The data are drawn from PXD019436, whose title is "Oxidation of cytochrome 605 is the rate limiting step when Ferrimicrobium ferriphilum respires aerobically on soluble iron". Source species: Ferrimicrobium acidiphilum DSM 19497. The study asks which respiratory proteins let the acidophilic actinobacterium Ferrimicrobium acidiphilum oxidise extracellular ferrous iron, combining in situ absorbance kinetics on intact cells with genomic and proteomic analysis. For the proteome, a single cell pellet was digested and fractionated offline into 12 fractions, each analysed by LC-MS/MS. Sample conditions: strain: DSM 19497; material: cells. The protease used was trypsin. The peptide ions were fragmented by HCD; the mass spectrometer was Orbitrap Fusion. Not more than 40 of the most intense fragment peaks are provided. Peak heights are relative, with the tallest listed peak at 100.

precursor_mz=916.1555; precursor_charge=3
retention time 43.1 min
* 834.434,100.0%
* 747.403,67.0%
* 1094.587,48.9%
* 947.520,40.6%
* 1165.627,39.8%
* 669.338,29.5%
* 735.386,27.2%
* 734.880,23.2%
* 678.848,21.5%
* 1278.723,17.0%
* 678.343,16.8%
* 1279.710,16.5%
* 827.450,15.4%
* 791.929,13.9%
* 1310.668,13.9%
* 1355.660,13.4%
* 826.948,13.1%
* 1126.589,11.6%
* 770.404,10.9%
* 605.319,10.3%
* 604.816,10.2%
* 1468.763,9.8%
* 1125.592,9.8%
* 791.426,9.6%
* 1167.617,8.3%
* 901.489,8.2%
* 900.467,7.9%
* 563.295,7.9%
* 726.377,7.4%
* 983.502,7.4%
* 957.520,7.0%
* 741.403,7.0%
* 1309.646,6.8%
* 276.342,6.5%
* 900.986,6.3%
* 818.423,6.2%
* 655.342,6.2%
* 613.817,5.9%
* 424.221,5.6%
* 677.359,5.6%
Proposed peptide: IWRPSSNAAAATEIIAFLSPTTTTAR [probable, 90%]
Modifications: none
Precursor error: -0.1 ppm
Backbone bonds with an ion: 10 of 25
Species: Ferrimicrobium acidiphilum
Residues the ladder does not order: I1-A9, P20-R26
Marked peaks: 747.403: y7; 834.434: y8; 947.520: y9; 1094.587: y10; 1165.627: y11; 1278.723: y12; 983.502: b9; 1125.592: b11; 563.295: b11^2; 613.817: b12^2; 1355.660: b13; 678.343: b13^2; 1468.763: b14; 734.880: b14^2; 791.426: b15^2; 826.948: b16^2; 900.467: b17^2; 604.816: b12-H2O^2; 669.338: b13-H2O^2; 726.377: b14-NH3^2; 818.423: b16-NH3^2; 605.319: b12-H2O^2 iso1; 678.848: b13^2 iso1; 735.386: b14^2 iso1; 791.929: b15^2 iso1; 827.450: b16^2 iso1; 1126.589: b11 iso1